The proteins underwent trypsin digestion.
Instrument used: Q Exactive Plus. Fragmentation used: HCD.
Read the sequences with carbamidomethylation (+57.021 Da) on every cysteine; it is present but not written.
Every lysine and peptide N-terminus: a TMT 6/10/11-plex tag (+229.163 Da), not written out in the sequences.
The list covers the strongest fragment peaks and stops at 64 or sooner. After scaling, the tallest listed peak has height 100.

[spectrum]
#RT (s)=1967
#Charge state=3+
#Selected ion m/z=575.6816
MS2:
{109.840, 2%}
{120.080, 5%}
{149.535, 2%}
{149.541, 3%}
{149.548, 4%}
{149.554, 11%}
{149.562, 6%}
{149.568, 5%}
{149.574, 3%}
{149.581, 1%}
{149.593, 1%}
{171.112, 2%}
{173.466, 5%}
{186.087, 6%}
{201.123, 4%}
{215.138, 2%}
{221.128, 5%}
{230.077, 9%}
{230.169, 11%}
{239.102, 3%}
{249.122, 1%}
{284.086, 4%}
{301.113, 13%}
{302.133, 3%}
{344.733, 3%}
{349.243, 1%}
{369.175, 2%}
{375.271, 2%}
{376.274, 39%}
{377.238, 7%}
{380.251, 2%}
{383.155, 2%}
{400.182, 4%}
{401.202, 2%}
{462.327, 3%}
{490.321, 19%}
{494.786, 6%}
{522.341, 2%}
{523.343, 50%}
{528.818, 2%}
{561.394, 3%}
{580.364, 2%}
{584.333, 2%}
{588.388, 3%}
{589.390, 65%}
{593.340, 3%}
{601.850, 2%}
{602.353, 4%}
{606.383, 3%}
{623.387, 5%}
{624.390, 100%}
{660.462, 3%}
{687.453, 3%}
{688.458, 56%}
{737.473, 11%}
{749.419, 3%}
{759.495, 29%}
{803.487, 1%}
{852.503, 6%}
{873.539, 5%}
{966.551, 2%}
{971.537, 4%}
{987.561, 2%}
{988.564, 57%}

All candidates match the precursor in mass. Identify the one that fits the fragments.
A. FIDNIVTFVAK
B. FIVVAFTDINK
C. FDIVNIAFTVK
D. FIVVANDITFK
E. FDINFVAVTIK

FIVVANDITFK, choice D.

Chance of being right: 99%
Interpreted peaks: 624.390 -> y3; 589.390 -> b3; 988.564 -> b7; 688.458 -> b4; 523.343 -> y2; 376.274 -> y1; 759.495 -> b5; 490.321 -> b2; 301.113 -> int. AND; 737.473 -> y4; 230.169 -> whole tag; 230.077 -> int. ND; 377.238 -> b1; 186.087 -> int. AN; 852.503 -> y5; 221.128 -> int. TF-CO; 120.080 -> F immonium; 873.539 -> b6; 400.182 -> int. VAND; 971.537 -> b7-NH3; 660.462 -> a4; 462.327 -> a2; 561.394 -> a3; 606.383 -> y3-H2O; 215.138 -> int. IT; 171.112 -> int. VA; 966.551 -> y6; 349.243 -> a1; 249.122 -> int. TF